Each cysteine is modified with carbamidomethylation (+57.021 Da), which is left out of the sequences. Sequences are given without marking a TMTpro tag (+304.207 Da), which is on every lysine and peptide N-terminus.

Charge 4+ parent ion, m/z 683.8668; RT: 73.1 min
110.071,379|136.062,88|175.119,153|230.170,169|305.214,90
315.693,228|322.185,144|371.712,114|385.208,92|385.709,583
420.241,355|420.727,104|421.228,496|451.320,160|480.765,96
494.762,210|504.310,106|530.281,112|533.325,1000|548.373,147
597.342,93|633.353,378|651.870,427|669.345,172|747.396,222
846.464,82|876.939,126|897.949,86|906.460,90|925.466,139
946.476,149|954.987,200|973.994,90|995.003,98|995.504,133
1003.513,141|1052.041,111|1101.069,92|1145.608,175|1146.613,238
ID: DLPPPPPPDRPYSVGAESRPQR
Certainty: 0.90
Theoretical neutral mass: 2731.4367 Da | Intensity explained: 36% | Cleavages seen: 8 of 21 | Observed mass: 2731.438 Da
Annotated peaks:
110.071,379 (unknown)|136.062,88 (unknown)|175.119,153 (y1)|230.170,169 (unknown)|305.214,90 (intact tag)
315.693,228 (unknown)|322.185,144 (y5 2+)|371.712,114 (unknown)|385.208,92 (unknown)|385.709,583 (unknown)
420.241,355 (b1)|420.727,104 (unknown)|421.228,496 (unknown)|451.320,160 (unknown)|480.765,96 (unknown)
494.762,210 (unknown)|504.310,106 (unknown)|530.281,112 (unknown)|533.325,1000 (b2)|548.373,147 (unknown)
597.342,93 (unknown)|633.353,378 (unknown)|651.870,427 (unknown)|669.345,172 (y18 3+)|747.396,222 (unknown)
846.464,82 (unknown)|876.939,126 (unknown)|897.949,86 (y16-NH3 2+)|906.460,90 (y16 2+)|925.466,139 (unknown)
946.476,149 (y17-NH3 2+)|954.987,200 (y17 2+)|973.994,90 (unknown)|995.003,98 (y18-NH3 2+)|995.504,133 (y18-NH3 2+ iso1)
1003.513,141 (y18 2+)|1052.041,111 (y19 2+)|1101.069,92 (unknown)|1145.608,175 (unknown)|1146.613,238 (unknown)

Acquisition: The sample comes from Homo sapiens. The proteins had been digested by trypsin. MS/MS on Orbitrap Exploris 480, fragmentation by HCD.